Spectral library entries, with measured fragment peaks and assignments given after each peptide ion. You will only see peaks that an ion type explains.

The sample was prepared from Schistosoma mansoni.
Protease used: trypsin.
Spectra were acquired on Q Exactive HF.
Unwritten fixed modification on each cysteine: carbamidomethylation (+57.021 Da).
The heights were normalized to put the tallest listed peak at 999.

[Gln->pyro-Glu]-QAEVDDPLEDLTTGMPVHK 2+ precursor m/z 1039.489
147.113(185) <y1>
183.149(403) <int. PL-CO>
211.144(143) <int. PL>
284.171(450) <y2>
312.118(441) <b3>
330.130(267) <int. VDD>
340.186(405) <int. PLE>
411.186(290) <b4>
455.213(379) <int. DPLE>
480.291(999) <y4>
668.354(315) <y6>
769.399(215) <y7>
870.449(685) <y8>
983.529(228) <y9>
1098.559(287) <y10>
1209.590(193) <y11-H2O>
1227.604(605) <y11>
1419.728(228) <y13-H2O>
1437.734(870) <y13>
Posterior probability: 99%

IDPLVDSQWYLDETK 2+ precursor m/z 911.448
129.102(54) <y1-H2O>
130.086(18) <y1-NH3>
136.075(17) <immonium Y>
147.112(43) <y1>
183.149(565) <int. PL-CO>
185.091(22) <int. DP-CO>
185.165(25) <int. LV-CO>
201.123(35) <a2>
211.143(513) <int. PL>
213.087(24) <int. DP>
213.159(26) <int. LV>
229.118(92) <b2>
248.160(125) <y2>
310.211(154) <int. PLV>
326.170(310) <b3>
331.124(25) <int. DSQ>
359.192(88) <y3-H2O>
377.203(73) <y3>
392.181(28) <int. YLD>
402.178(20) <int. SQW>
411.259(64) <a4>
425.238(257) <int. DPLV>
439.256(74) <b4>
492.228(236) <y4>
517.204(58) <int. DSQW>
538.323(25) <b5>
578.263(19) <int. WYLD>
605.312(296) <y5>
640.328(48) <int. PLVDSQ>
768.376(329) <y6>
954.453(442) <y7>
1065.482(56) <y8-NH3>
1082.517(36) <y8>
1169.547(449) <y9>
1266.569(38) <y10-H2O>
1267.556(37) <y10-NH3>
1284.573(999) <y10>
1366.625(27) <y11-NH3>
1383.640(693) <y11>
1496.720(126) <y12>
1593.772(36) <y13>
Posterior probability: 99%

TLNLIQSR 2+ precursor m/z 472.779
74.061(197) <a1>
84.045(134) <immonium Q-NH3>
86.097(999) <immonium L/I>
87.055(59) <immonium N>
101.071(150) <immonium Q>
175.119(234) <y1>
187.144(581) <a2>
197.128(52) <b2-H2O>
215.139(70) <b2>
329.180(36) <b3>
341.218(27) <int. LNL>
390.209(79) <y3>
503.296(107) <y4>
616.375(55) <y5>
713.393(58) <y6-NH3>
730.418(590) <y6>
Posterior probability: 99%